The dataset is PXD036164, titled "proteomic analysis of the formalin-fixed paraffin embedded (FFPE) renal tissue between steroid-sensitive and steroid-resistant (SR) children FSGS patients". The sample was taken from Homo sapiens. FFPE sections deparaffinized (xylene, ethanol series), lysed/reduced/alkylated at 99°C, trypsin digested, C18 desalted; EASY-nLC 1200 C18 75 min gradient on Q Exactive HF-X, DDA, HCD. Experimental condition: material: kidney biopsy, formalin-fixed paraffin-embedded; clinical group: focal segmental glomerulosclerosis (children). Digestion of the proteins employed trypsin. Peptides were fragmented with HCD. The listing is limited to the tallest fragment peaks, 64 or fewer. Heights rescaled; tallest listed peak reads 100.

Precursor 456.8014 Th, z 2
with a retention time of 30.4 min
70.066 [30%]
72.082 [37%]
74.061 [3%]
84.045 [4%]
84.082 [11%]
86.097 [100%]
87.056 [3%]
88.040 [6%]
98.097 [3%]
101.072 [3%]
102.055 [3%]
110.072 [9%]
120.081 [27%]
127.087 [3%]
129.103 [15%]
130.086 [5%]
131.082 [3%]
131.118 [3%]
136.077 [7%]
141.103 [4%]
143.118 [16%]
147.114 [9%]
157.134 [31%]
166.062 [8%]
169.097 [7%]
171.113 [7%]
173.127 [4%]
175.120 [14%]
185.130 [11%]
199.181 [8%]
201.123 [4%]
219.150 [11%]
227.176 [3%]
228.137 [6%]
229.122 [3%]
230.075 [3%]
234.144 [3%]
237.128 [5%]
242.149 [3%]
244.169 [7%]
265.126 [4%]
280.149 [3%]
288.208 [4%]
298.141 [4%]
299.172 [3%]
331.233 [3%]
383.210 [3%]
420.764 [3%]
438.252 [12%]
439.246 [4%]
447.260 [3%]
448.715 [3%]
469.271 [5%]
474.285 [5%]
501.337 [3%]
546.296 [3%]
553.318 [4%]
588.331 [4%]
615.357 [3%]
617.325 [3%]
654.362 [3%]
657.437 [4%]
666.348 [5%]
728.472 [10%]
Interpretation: AIAGVAVALK
Probability correct: 55%
Could also be: nothing close
Labelled peaks: 147.114 y1, 331.233 y3, 501.337 y5, 657.437 y7, 728.472 y8, 185.130 b2, 129.103 y1-H2O, 130.086 y1-NH3, 157.134 a2, 228.137 internal AGV, 242.149 internal IAG, 299.172 internal AGVA, 72.082 imm V, 84.082 imm K-NH3, 86.097 imm L/I